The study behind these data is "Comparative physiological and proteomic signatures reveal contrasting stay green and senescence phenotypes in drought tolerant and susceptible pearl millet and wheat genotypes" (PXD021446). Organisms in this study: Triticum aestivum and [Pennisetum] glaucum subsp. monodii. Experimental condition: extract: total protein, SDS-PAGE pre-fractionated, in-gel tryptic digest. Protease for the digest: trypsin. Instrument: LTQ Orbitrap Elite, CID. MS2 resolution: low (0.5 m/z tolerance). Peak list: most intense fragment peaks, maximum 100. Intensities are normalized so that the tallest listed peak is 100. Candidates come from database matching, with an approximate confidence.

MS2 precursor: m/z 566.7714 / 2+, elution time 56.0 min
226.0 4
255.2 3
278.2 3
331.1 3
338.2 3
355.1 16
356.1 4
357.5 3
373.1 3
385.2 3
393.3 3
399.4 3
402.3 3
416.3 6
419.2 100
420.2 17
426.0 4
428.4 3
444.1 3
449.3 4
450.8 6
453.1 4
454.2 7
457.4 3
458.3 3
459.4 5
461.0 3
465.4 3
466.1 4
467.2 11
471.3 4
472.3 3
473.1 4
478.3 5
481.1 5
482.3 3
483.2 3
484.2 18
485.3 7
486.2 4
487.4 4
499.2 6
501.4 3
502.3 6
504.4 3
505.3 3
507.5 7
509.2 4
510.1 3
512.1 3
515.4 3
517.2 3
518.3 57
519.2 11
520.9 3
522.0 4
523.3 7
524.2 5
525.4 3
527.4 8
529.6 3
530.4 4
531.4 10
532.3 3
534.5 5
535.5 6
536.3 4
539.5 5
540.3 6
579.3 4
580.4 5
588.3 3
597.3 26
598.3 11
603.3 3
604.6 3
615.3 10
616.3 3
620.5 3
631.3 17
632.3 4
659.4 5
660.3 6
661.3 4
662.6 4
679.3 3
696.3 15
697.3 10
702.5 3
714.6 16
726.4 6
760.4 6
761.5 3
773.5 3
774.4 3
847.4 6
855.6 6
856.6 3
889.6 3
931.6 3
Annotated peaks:
419.2 y3 +PM(ox)R
518.3 y4 +V
631.3 y5 +I
760.4 y6 +E
373.1 b3 +ENE
615.3 b5 +EI
355.1 b3-H2O
484.2 b4-H2O
597.3 b5-H2O
696.3 b6-H2O
420.2 y3 isotope
485.3 b4-H2O isotope
519.2 y4 isotope
598.3 b5-H2O isotope
616.3 b5 isotope
632.3 y5 isotope
761.5 y6 isotope
Sequence: ENEEIVPM(ox)R
Conf.: 0.95
Share of listed intensity explained: 48% | Observed mass: 1131.528 Da | Order taken from the database: E1-E3, P7-R9